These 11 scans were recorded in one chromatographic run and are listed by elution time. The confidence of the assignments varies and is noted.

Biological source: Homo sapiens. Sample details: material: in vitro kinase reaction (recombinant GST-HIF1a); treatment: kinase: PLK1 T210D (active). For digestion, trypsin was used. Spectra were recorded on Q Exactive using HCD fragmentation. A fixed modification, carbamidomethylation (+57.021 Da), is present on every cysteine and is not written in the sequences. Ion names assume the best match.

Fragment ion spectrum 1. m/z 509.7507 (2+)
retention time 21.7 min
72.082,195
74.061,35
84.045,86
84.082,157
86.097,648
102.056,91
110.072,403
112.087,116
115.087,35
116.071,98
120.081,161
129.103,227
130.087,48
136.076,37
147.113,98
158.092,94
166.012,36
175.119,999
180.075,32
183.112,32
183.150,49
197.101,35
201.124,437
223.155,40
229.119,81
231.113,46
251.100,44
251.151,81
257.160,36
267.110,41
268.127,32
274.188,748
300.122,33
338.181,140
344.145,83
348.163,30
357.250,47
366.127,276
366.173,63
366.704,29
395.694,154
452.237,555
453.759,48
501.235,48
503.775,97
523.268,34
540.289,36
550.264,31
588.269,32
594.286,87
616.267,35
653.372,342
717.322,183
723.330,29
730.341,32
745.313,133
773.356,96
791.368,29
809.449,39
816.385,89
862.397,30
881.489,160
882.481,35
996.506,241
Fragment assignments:
y1 +R 175.119
y2 +V 274.188
y4 +HE 540.289
y5 +I 653.372
y7 +ID 881.489
b2 +D(+21.98)I 251.100
b3 +D 366.127
b5 +IH 616.267
b6 +E 745.313
y1-NH3 158.092
y2-NH3 257.160
a6 717.322
precursor-NH3++ 501.235
int(ID-CO) 201.124
int(IH-CO) 223.155
int(ID) 229.119
int(IH) 251.151
int(HE) 267.110
imm V 72.082
imm E-H2O 84.045
imm L/I 86.097
imm E 102.056
imm H 110.072
imm R-NH3 112.087
Best candidate: DIDIHEVR + a sodium ion in place of a proton (+21.982 Da) (site open)
Confidence: 90%
Species: Homo sapiens; Precursor neutral mass: 1017.487 Da

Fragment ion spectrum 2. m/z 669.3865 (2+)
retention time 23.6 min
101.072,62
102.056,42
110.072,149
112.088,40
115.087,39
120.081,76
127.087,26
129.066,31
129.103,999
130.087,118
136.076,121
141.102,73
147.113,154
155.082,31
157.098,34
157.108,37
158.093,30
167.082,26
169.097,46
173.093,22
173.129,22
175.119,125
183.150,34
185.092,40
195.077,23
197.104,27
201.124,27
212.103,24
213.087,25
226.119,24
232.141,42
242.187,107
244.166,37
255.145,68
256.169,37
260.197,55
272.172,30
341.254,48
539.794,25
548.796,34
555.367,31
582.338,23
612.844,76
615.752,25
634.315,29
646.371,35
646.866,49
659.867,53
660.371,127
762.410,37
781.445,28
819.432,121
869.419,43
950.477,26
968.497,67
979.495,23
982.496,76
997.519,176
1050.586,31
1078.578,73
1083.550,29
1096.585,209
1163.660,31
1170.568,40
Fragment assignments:
y1 +K 147.113
y2 +L 260.197
y6 781.445
y8 +SE 997.519
y9 +V 1096.585
y9++ 548.796
y10++ +K 612.844
b2 +LK 242.187
b3 +V 341.254
b9 1078.578
b9++ 539.794
y1-H2O 129.103
y1-NH3 130.087
a9 1050.586
imm E 102.056
Best candidate: LKVSELKEELK + a sodium ion in place of a proton (+21.982 Da) (site open)
Confidence: 90%
Species: Homo sapiens; Precursor neutral mass: 1336.758 Da

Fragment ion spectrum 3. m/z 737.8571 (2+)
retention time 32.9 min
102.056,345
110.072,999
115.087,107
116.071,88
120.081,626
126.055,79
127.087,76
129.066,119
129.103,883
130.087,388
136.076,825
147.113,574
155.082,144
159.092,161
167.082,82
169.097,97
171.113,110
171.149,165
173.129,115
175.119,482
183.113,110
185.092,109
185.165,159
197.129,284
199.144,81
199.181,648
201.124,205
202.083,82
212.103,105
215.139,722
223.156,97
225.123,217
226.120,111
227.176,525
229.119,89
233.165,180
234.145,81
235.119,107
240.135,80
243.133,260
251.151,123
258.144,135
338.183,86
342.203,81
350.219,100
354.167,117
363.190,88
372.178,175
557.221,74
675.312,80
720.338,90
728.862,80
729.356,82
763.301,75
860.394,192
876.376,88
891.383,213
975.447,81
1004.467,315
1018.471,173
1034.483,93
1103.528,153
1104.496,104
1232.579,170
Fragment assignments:
y1 +K 147.113
y7 891.383
y8 +L 1004.467
y9 +V 1103.528
y10 +E 1232.579
b2 +EL 243.133
b3 +E 372.178
y1-H2O 129.103
y1-NH3 130.087
y2-NH3 258.144
b2-H2O 225.123
b3-H2O 354.167
a1 102.056
a2 215.139
int(LEV) 342.203
imm Y 136.076
Best candidate: ELEVLSEQYSQK + a sodium ion in place of a proton (+21.982 Da) (site open)
Confidence: 40%
Precursor neutral mass: 1473.700 Da

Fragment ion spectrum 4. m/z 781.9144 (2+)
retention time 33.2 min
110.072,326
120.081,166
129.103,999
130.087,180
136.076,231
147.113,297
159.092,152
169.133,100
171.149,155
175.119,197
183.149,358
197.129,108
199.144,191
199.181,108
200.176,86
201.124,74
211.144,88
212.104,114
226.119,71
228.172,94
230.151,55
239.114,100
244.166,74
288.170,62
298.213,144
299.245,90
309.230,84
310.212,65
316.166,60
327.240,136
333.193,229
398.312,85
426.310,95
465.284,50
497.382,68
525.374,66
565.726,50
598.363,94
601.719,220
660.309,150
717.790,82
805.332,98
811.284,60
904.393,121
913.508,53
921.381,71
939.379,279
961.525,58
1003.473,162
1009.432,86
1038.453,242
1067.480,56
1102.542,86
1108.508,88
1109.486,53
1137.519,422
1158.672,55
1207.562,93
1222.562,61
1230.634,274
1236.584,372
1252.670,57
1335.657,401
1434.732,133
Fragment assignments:
y1 +K 147.113
y2 +W 333.193
y7 939.379
y8 +V 1038.453
y9 +V 1137.519
y10 +V 1236.584
y11 +V 1335.657
y12 +V 1434.732
b2 +KV 228.172
b3 +V 327.240
b4 +V 426.310
b5 +V 525.374
b11 1230.634
y1-H2O 129.103
y1-NH3 130.087
y2-NH3 316.166
y7-H2O 921.381
b2-NH3 211.144
b3-H2O 309.230
b3-NH3 310.212
a2 200.176
a3 299.245
a4 398.312
a5 497.382
int(VP-CO) 169.133
int(VV-CO) 171.149
int(VP) 197.129
int(VV) 199.144
int(PN) 212.104
int(VVV) 298.213
imm W 159.092
Best candidate: KVVVVVPNEEDWK and a sodium ion in place of a proton (+21.982 Da), position not fixed by the fragments
Confidence: 90%
Species: Homo sapiens; Precursor neutral mass: 1561.814 Da

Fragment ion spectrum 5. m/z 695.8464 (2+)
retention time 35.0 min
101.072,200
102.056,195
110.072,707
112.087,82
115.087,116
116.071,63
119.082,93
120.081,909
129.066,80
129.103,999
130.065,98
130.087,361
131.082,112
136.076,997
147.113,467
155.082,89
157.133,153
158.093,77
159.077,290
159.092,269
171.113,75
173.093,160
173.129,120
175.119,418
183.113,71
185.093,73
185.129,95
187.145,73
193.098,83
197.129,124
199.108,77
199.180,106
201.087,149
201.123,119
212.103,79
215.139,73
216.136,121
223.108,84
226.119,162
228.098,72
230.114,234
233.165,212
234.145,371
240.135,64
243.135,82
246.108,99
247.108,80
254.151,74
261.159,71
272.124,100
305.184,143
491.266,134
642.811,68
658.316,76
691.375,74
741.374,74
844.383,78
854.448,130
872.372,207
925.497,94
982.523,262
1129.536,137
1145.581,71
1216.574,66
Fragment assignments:
y1 +K 147.113
y2 +S 234.145
y3 +A 305.184
y7 741.374
y9 +AL 925.497
y10 +G 982.523
y11 +Y 1145.581
b2 +TG 159.077
b3 +S 246.108
b9 872.372
y1-H2O 129.103
y1-NH3 130.087
y2-H2O 216.136
b3-H2O 228.098
a2 131.082
a9 844.383
imm Y 136.076
Best candidate: TGSYGALAEITASK with a sodium ion in place of a proton (+21.982 Da); the site is not settled
Confidence: 90%
Species: Homo sapiens; Precursor neutral mass: 1389.678 Da

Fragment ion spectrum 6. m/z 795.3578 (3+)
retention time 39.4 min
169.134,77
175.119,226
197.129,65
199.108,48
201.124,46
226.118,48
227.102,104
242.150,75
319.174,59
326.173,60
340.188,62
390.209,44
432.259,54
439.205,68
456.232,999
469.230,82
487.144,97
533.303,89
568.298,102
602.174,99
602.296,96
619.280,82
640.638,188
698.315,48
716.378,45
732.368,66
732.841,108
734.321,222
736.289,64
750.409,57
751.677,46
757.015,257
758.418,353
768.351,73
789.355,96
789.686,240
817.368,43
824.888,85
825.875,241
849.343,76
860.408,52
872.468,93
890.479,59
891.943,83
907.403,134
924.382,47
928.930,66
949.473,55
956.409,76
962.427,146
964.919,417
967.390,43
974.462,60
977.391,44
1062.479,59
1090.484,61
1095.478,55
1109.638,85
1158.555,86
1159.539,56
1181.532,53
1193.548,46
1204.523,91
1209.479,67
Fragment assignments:
y1 +R 175.119
y3 +GS 319.174
y4 +H 456.232
y6 +YD 734.321
y7 +D 849.343
y8 +L 962.427
y10 +PV 1158.555
y16++ 891.943
y17++ +D 949.473
y20+++ +SFD(+21.98) 757.015
b4 487.144
b5 +D 602.174
b14++ 768.351
b15++ +D 825.875
b16++ +Y 907.403
b17++ +D 964.919
y4-NH3 439.205
b11-NH3 1209.479
b15-NH3++ 817.368
b17-NH3++ 956.409
precursor-H2O+++ 789.355
precursor-NH3+++ 789.686
int(PV-CO) 169.134
int(PV) 197.129
int(SL) 201.124
Best candidate: DSFDDRGPSLNPVLDYDHGSR, carrying a sodium ion in place of a proton (+21.982 Da) at an undetermined site
Confidence: 90%
Species: Homo sapiens; Precursor neutral mass: 2383.052 Da

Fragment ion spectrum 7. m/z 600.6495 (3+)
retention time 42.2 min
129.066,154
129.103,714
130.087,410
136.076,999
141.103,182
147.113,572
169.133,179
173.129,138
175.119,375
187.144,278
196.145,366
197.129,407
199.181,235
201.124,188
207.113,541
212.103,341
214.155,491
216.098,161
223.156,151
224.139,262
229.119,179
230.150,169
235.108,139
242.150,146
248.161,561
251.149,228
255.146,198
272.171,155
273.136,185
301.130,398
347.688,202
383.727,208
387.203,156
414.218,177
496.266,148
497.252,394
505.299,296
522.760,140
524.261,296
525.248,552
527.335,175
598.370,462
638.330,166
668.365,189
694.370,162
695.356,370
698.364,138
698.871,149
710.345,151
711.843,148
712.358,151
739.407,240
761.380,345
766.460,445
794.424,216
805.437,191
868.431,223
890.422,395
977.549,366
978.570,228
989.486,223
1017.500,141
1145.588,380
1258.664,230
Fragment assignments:
y1 +K 147.113
y2 +T 248.161
y5 +SGL 505.299
y6 +Y 668.365
y7 +A 739.407
y8 +E(+21.98) 890.422
y9 +V 989.486
y11 +GV 1145.588
y12 +L 1258.664
y13++ +H 698.364
b2 +QL 242.150
y1-H2O 129.103
y1-NH3 130.087
y2-H2O 230.150
y4-NH3++ 201.124
b2-H2O 224.139
b3-H2O 387.203
b4-H2O 524.261
b4-NH3 525.248
b5-NH3 638.330
b6-H2O 694.370
b6-NH3 695.356
b6-H2O++ 347.688
b7-NH3 794.424
b9-NH3++ 522.760
b13-NH3++ 711.843
a2 214.155
int(AY-CO) 207.113
int(HL-CO) 223.156
int(AY) 235.108
int(HL) 251.149
int(YH-CO) 273.136
int(YH) 301.130
imm Y 136.076
y13++ isotope 698.871
Best candidate: QLYHLGVVEAYSGLTK, carrying a sodium ion in place of a proton (+21.982 Da) at an undetermined site
Confidence: 90%
Species: Homo sapiens; Precursor neutral mass: 1798.927 Da

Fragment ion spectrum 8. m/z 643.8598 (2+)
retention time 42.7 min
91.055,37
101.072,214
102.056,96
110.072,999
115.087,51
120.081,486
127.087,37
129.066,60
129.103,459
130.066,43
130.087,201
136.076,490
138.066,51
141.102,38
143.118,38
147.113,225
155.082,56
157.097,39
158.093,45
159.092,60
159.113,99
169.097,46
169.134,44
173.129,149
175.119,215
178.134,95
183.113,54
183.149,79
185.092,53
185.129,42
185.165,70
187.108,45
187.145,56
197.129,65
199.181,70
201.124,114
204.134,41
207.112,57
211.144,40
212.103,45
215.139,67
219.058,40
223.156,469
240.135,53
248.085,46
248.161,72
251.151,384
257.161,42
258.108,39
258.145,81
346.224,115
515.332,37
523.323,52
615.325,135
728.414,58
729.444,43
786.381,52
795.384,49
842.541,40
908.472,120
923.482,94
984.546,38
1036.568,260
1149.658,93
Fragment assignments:
y1 +K 147.113
y8 923.482
y9 +L 1036.568
y10 +L 1149.658
b2 +HL 251.151
b7 786.381
y1-H2O 129.103
y1-NH3 130.087
y2-H2O 257.161
y2-NH3 258.145
b3-H2O 346.224
a2 223.156
imm Q 101.072
imm H 110.072
Best candidate: HLLGVEDLLQK plus a sodium ion in place of a proton (+21.982 Da), site not determined
Confidence: 90%
Species: Homo sapiens; Precursor neutral mass: 1285.705 Da

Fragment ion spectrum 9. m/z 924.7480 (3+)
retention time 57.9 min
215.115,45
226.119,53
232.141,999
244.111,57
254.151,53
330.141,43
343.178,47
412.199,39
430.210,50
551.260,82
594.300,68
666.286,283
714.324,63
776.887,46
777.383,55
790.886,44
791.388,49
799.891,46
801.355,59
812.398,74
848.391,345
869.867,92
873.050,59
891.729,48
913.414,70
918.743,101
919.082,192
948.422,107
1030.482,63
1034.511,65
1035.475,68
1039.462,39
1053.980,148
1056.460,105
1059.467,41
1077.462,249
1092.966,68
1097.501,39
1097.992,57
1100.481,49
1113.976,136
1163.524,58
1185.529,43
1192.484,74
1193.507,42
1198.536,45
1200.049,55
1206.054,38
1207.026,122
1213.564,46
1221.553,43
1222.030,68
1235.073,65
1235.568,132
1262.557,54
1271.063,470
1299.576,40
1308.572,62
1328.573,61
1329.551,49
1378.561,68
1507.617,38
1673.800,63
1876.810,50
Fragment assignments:
y2 +GR 232.141
y5 +GFD 551.260
y6 +Y 714.324
y7 +S 801.355
y8 +F 948.422
y9 +E 1077.462
y10 +D 1192.484
y12 +GE 1378.561
y18++ 1053.980
y22++ 1308.572
y23+++ +G 891.729
b3 +VGW 343.178
b4 +S 430.210
b6 +VD(+21.98) 666.286
b14++ 790.886
b15++ +D 848.391
b22++ 1271.063
b23++ +G 1299.576
y2-NH3 215.115
y3-NH3 330.141
y9-H2O 1059.467
y19-NH3++ 1113.976
y20-NH3++ 1163.524
y21-NH3++ 1207.026
y23-NH3++ 1328.573
b4-H2O 412.199
b9-NH3 1039.462
b22-NH3++ 1262.557
precursor-H2O+++ 918.743
precursor-NH3+++ 919.082
int(PQ) 226.119
int(GW) 244.111
b14++ isotope 791.388
Best candidate: VGWSVDFSRPQLGEDEFSYGFDGR plus a sodium ion in place of a proton (+21.982 Da), site not determined
Confidence: 90%
Species: Homo sapiens; Precursor neutral mass: 2771.222 Da

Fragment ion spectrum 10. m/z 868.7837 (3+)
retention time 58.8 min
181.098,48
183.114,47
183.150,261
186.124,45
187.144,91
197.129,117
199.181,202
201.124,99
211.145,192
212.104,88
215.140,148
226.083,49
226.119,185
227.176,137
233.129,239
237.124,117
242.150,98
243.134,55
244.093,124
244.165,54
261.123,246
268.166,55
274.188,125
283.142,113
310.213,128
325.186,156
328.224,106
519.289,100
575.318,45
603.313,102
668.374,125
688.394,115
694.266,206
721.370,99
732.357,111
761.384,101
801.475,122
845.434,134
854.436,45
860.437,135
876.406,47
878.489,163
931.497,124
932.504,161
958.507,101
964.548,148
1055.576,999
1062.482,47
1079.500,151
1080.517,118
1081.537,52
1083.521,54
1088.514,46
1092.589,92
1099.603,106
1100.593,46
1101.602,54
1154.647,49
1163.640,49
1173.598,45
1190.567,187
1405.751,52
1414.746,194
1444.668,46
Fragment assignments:
y2 +VR 274.188
y5 +AEE 603.313
y6 +E 732.357
y7 +L 845.434
y8 +L 958.507
y9 +P 1055.576
y10 +V 1154.647
y12 +PY 1414.746
b7 694.266
b11 1062.482
b12 +K 1190.567
y9-H2O++ 519.289
int(GPL) 268.166
int(VPL) 310.213
Best candidate: DSGPLSDPITGKPYVPLLEAEEVR with a sodium ion in place of a proton (+21.982 Da); the site is not settled
Confidence: 40%
Precursor neutral mass: 2603.329 Da

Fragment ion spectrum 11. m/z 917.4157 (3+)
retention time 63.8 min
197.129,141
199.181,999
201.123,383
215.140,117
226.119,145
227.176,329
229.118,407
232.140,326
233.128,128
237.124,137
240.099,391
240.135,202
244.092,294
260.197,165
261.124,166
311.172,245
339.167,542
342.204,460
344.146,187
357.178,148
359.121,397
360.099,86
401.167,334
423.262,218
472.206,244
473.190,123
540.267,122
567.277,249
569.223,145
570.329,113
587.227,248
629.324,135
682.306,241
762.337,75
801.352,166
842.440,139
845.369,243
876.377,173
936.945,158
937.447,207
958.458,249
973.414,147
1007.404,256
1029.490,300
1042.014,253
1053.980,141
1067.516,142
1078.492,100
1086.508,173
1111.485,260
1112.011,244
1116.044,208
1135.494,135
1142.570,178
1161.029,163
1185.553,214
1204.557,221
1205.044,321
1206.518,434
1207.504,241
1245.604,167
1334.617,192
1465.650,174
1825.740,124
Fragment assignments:
y2 +LK 260.197
y3 +Y 423.262
y4 +F 570.329
y8 1135.494
y9 +A 1206.518
y10 +K 1334.617
y11 +M 1465.650
b2 +LL 227.176
b3 +D 342.204
b6-H2O 567.277
a2 199.181
int(DAG) 244.092
int(DLD) 344.146
int(LDAG) 357.178
int(DAGD) 359.121
int(GDLD) 401.167
int(DIED) 473.190
Best candidate: LLDAGDLDIEDDMKAQM(+31.99)NCFYLK
Confidence: 40%
Precursor neutral mass: 2749.225 Da